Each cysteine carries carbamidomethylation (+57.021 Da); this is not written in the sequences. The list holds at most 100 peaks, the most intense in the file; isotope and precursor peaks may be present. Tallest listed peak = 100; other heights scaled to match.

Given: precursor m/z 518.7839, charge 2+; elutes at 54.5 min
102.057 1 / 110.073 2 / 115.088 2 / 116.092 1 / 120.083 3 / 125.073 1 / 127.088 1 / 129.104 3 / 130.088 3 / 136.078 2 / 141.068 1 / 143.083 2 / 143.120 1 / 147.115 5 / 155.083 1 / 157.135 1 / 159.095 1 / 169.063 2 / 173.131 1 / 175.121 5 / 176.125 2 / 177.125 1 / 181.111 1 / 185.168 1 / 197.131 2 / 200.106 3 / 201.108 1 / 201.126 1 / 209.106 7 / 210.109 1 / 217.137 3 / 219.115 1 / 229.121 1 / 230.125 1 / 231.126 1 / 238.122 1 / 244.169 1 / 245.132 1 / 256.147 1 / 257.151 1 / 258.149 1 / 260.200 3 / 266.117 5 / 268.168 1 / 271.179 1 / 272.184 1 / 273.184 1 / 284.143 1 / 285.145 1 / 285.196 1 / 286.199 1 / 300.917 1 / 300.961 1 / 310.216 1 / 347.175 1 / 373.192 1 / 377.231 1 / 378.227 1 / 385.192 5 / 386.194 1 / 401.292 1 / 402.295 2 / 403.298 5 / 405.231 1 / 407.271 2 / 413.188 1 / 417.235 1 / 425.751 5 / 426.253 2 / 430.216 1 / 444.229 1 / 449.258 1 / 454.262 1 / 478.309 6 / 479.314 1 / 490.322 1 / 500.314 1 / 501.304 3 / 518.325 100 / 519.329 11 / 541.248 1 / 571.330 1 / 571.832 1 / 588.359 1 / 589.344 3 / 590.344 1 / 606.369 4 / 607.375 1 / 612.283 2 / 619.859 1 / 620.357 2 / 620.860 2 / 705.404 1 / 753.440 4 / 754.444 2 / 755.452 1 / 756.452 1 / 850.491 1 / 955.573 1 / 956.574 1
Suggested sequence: EGPFQAFLK 99%
Chemical formula: C50H73N11O13 | Calculated monoisotopic mass: 1035.5389 Da | Precursor error: +13.8 ppm | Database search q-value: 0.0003 | From protein: M20/M25/M40 family metallo-hydrolase (MX635_07135, A0AAW8RD56) | Measured neutral mass: 1035.553 Da | Order taken from the database: none
What each peak is: 102.057 (a1), 120.083 (Imm-F), 129.104 (y1-H2O), 130.088 (y1-NH3), 147.115 (y1), 169.063 (b2-H2O), 260.200 (y2), 266.117 (b3-H2O), 347.175 (internal FQA), 373.192 (internal PFQ), 407.271 (y3), 413.188 (b4-H2O), 417.235 (y7-NH3(2+)), 425.751 (y7(2+)), 426.253 (y7(2+) iso1), 430.216 (internal GPFQ), 444.229 (internal PFQA), 454.262 (y8(2+)), 478.309 (y4), 479.314 (y4 iso1), 541.248 (b5-H2O), 589.344 (y5-NH3), 590.344 (y5-NH3 iso1), 606.369 (y5), 607.375 (y5 iso1), 612.283 (b6-H2O), 753.440 (y6), 754.444 (y6 iso1), 755.452 (y6 iso2), 756.452 (y6 iso3), 850.491 (y7)

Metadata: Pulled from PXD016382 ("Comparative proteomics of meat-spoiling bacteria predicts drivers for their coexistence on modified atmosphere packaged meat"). Recorded for this sample: material: bacterial cells; medium: meat simulation medium; time: exponential growth phase. Protease used: trypsin. Instrument used: Q Exactive HF-X. Fragmentation used: HCD.